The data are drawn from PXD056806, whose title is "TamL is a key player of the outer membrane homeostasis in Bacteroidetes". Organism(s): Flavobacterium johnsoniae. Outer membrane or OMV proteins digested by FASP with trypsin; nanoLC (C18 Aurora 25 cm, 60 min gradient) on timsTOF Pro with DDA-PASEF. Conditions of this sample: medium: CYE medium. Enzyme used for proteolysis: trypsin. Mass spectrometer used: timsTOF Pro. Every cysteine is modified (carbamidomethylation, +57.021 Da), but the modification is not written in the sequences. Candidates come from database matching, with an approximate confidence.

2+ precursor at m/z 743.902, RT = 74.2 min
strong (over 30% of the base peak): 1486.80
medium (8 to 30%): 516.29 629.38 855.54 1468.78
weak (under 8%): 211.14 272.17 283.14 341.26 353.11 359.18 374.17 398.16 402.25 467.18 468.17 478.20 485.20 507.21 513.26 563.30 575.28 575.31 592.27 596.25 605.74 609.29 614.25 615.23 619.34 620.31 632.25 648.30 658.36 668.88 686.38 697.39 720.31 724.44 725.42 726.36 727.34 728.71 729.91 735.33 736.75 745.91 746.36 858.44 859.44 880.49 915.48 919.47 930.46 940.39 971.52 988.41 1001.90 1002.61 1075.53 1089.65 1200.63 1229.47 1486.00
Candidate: PGQDSFIILNNIR
Conf.: secure
Mods: none | Elemental formula: C66H107N19O20 | Explained intensity: 63% | Bond coverage: 7 of 12 | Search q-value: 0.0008 | Observed mass: 1485.789 Da | Peptide ends: one end was not made by the enzyme
What each peak is: {"402.25": "y3+", "516.29": "y4+", "629.38": "y5+", "855.54": "y7+", "1002.61": "y8+", "1089.65": "y9+", "283.14": "b3+", "398.16": "b4+", "485.20": "b5+", "858.44": "b8+", "971.52": "b9+", "725.42": "y6-NH3+", "658.36": "y11-NH3++", "686.38": "y12-H2O++", "467.18": "b5-H2O+", "468.17": "b5-NH3+", "614.25": "b6-H2O+", "615.23": "b6-NH3+", "727.34": "b7-H2O+", "1486.80": "precursor+"}